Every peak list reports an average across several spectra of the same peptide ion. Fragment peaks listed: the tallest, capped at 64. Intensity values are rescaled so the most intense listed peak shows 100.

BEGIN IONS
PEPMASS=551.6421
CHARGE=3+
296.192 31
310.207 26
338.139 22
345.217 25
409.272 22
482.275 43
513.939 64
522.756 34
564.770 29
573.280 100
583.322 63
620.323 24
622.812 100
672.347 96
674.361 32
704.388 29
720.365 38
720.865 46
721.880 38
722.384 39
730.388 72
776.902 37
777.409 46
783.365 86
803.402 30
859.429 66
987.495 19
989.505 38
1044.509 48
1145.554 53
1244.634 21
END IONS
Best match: LPVVVTGQEFTHVAR - secure
Molecular formula: C75H121N21O21 | Theoretical neutral mass: 1651.9046 Da | Order not fixed by the main ion series: G7-Q8, V13-R15
Peak assignments:
- 345.217: y3
- 482.275: y4
- 583.322: y5
- 730.388: y6
- 859.429: y7
- 1044.509: y9
- 522.756: y9(2+)
- 1145.554: y10
- 573.280: y10(2+)
- 622.812: y11(2+)
- 672.347: y12(2+)
- 721.880: y13(2+)
- 513.939: y14(3+)
- 310.207: b3
- 409.272: b4
- 564.770: y10-NH3(2+)
- 296.192: internal PVV
- 722.384: y13(2+) iso1

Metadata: Organism of origin: Zea mays. Fragmentation type: CID.